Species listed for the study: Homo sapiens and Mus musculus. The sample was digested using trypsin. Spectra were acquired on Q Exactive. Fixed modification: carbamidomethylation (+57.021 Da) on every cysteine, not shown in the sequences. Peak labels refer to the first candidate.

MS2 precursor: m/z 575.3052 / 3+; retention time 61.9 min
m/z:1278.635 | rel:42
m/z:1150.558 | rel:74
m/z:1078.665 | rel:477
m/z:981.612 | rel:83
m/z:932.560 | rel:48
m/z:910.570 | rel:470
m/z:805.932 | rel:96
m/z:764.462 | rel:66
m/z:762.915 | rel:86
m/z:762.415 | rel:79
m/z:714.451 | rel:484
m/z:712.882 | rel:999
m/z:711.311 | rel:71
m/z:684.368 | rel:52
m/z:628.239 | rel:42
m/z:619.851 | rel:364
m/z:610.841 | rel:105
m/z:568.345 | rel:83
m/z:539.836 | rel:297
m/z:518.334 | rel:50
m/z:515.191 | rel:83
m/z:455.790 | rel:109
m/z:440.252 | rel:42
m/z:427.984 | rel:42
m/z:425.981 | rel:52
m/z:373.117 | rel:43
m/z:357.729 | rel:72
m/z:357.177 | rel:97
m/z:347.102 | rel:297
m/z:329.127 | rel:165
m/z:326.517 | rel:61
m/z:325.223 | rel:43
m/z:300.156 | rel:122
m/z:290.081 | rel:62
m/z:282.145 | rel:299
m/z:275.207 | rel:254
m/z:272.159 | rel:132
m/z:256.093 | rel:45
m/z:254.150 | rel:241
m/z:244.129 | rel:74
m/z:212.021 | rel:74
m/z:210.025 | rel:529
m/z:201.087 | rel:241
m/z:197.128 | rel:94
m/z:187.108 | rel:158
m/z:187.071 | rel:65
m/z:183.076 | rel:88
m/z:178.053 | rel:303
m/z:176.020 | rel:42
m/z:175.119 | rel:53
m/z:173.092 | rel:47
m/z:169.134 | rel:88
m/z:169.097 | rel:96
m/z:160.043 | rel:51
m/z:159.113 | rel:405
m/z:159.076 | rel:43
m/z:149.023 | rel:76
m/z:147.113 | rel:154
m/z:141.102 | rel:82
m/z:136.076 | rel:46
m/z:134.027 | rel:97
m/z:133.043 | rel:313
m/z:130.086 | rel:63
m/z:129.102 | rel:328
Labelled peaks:
147.113  y1
275.207  y2
518.334  y4
714.451  y6
357.729  y6^2
910.570  y8
455.790  y8^2
981.612  y9
1078.665  y10
539.836  y10^2
619.851  y11^2
684.368  y12^2
712.882  y13^2
762.415  y14^2
805.932  y15^2
201.087  b2
300.156  b3
357.177  b4
129.102  y1-H2O
130.086  y1-NH3
187.108  y3-NH3^2
610.841  y11-H2O^2
183.076  b2-H2O
282.145  b3-H2O
628.239  b6-H2O
173.092  a2
272.159  a3
141.102  PA-CO internal
159.076  GE-CO internal
169.097  PA internal
169.134  PV-CO internal
187.071  GE internal
197.128  PV internal
244.129  KD internal
290.081  EC internal
325.223  PVK internal
329.127  CPA internal
347.102  GEC internal
440.252  PVKD internal
568.345  PVKDK internal
133.043  imm. C(cam)
762.915  y14^2 iso1
Plausible peptides:
#1 (ac)-ASVGECPAPVPVKDKK (99%)
Molecular formula: C75H126N20O24S
Monoisotopic mass: 1722.8975 Da
Share of listed intensity explained: 74%
Bond coverage: 12 of 15
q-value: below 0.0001
Residues the ladder does not order: P9-V10, P11-V12, K13-D14